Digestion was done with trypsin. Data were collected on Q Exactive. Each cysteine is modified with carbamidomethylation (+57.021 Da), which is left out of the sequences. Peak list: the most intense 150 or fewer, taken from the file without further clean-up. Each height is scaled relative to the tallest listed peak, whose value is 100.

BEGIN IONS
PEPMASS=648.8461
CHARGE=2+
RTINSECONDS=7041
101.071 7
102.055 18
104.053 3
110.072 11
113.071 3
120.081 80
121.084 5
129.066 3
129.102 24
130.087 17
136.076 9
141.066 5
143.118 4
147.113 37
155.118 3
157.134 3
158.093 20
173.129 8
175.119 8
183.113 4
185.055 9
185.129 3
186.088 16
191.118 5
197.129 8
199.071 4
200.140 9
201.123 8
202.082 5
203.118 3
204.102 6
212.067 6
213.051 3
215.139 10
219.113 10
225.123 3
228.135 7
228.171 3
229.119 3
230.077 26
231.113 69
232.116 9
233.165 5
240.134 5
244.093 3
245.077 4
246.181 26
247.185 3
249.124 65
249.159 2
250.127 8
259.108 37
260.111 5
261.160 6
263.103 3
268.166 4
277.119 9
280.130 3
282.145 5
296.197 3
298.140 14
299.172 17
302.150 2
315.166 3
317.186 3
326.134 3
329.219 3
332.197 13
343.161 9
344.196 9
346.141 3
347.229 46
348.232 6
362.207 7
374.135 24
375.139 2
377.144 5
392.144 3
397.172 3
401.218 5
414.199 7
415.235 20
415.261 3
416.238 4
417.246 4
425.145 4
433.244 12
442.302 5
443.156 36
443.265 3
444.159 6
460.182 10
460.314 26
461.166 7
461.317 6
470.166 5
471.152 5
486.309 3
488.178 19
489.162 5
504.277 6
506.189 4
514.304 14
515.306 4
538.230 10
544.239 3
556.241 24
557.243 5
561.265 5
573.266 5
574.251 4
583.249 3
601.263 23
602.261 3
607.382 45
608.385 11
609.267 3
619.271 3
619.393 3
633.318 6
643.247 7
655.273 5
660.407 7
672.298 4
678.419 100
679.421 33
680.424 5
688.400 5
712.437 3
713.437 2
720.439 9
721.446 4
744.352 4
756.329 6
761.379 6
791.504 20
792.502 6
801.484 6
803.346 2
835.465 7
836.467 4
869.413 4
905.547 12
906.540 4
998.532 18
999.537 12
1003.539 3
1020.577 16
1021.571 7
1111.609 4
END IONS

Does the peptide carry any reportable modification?
No, none to report.

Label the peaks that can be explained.
* 102.055 = a1
* 120.081 = immonium F
* 121.084 = immonium F M+1
* 129.102 = y1-H2O
* 130.087 = y1-NH3
* 147.113 = y1
* 157.134 = IA-CO internal
* 173.129 = TV-CO internal
* 183.113 = TV-H2O internal
* 185.129 = IA internal
* 191.118 = AF-CO internal
* 197.129 = LT-H2O internal
* 200.140 = NI-CO internal
* 201.123 = TV internal
* 202.082 = DN-CO internal
* 215.139 = LT internal
* 219.113 = AF internal
* 228.135 = NI internal
* 228.171 = y2-H2O
* 230.077 = DN internal
* 233.165 = FL-CO internal
* 246.181 = y2
* 247.185 = y2 M+1
* 249.124 = a2
* 250.127 = a2 M+1
* 259.108 = b2-H2O
* 260.111 = b2-H2O M+1
* 261.160 = FL internal
* 263.103 = FD internal
* 277.119 = b2
* 299.172 = NIA internal
* 329.219 = y3-H2O
* 332.197 = IAF internal
* 343.161 = DNI internal
* 344.196 = FLT-H2O internal
* 347.229 = y3
* 348.232 = y3 M+1
* 362.207 = FLT internal
* 374.135 = b3-H2O
* 375.139 = b3-H2O M+1
* 377.144 = FDN internal
* 392.144 = b3
* 414.199 = DNIA internal
* 433.244 = AFLT internal
* 442.302 = y4-H2O
* 460.314 = y4
* 461.317 = y4 M+1
* 488.178 = b4-H2O
* 489.162 = b4-NH3
* 506.189 = b4
* 601.263 = b5-H2O
* 602.261 = b5-H2O M+1
* 607.382 = y5
* 608.385 = y5 M+1
* 619.271 = b5
* 660.407 = y6-H2O
* 672.298 = b6-H2O
* 678.419 = y6
* 679.421 = y6 M+1
* 680.424 = y6 M+2
* 791.504 = y7
* 792.502 = y7 M+1
* 905.547 = y8
* 1003.539 = y9-NH3
* 1020.577 = y9

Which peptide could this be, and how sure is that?
1) EFDNIAFLTVK - 99%

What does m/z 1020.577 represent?
m/z 1020.577 is identified as y9, representing the last 9 residues (DNIAFLTVK), charge 1+.

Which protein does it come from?
Carboxypeptidase (ctsa, A0A8C4GTB3), residues 443 to 453.

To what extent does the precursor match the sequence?
Calculated m/z: 648.8454; error: +1.2 ppm.